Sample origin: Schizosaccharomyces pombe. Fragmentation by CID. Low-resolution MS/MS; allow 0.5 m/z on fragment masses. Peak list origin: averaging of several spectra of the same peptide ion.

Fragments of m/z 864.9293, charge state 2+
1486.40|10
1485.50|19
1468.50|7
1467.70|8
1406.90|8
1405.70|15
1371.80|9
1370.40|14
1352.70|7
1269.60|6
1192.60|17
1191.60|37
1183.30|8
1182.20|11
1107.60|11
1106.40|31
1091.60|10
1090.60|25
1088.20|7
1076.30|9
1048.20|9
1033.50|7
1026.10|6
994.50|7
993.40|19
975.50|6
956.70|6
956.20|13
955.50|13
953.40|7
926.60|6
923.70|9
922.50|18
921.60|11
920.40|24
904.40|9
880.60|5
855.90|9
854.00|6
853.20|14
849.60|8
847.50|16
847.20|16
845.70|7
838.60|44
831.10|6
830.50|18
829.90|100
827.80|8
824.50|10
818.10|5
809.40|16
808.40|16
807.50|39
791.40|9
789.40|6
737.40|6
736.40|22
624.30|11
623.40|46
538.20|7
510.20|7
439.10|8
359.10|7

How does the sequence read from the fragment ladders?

The precursor, m/z 864.9293 with charge state 2+, has neutral mass 1727.844 Da.

The y ladder begins at 19.018 (water plus a proton) and is read from the C-terminus:
y 359.10: +340.08 = an unread stretch
y 623.40: +264.30 = a gap, perhaps T + Y
y 736.40: +113.00 = L/I
y 807.50: +71.10 = A
y 920.40: +112.90 = L/I
y 1033.50: +113.10 = L/I
y 1090.60: +57.10 = G
y 1191.60: +101.00 = T
y 1405.70: +214.10 = a gap, perhaps D + V, or L/I + T
Taking the last y ion from MH+ leaves 323.15 = a gap, perhaps H + W

b ladder, starting at 1.007 for a proton, read from the N-terminus:
b 439.10: +438.09 = an unread stretch
b 538.20: +99.10 = V
b 922.50: +384.30 = an unread stretch
b 993.40: +70.90 = A
b 1106.40: +113.00 = L/I
b 1269.60: +163.20 = Y
b 1370.40: +100.80 = T
b 1485.50: +115.10 = D
From the last b ion to the whole peptide (MH+, less water): 225.34 = a gap, perhaps K/Q + P

Joining the ladders at b 439.10 and y 1405.70: 114.94 = D

Combined: <gap 323.15>DVTGLLALYTD<gap 225.34>. These steps give only the mass of each gap. Read L as L or I.

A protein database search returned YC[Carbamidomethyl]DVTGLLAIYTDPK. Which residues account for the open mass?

323.15: YC[Carbamidomethyl], 323.094 by calculation
225.34: PK, 225.148 by calculation
Its calculated mass is 1727.844 Da, and the precursor gives 1727.844.

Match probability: 99%
Marked peaks:
359.10: y3+
623.40: y5+
736.40: y6+
807.50: y7+
920.40: y8+
1033.50: y9+
1090.60: y10+
1191.60: y11+
1405.70: y13+
439.10: b3+
538.20: b4+
922.50: b8+
993.40: b9+
1106.40: b10+
1269.60: b11+
1370.40: b12+
1485.50: b13+
789.40: y7-H2O+
791.40: b7-H2O+
904.40: b8-H2O+
975.50: b9-H2O+
1352.70: b12-H2O+
1467.70: b13-H2O+
510.20: a4+
855.90: prec-H2O++
624.30: y5+ isotope
737.40: y6+ isotope
808.40: y7+ isotope
921.60: y8+ isotope
994.50: b9+ isotope
1091.60: y10+ isotope
1107.60: b10+ isotope
1192.60: y11+ isotope
1468.50: b13-H2O+ isotope
1486.40: b13+ isotope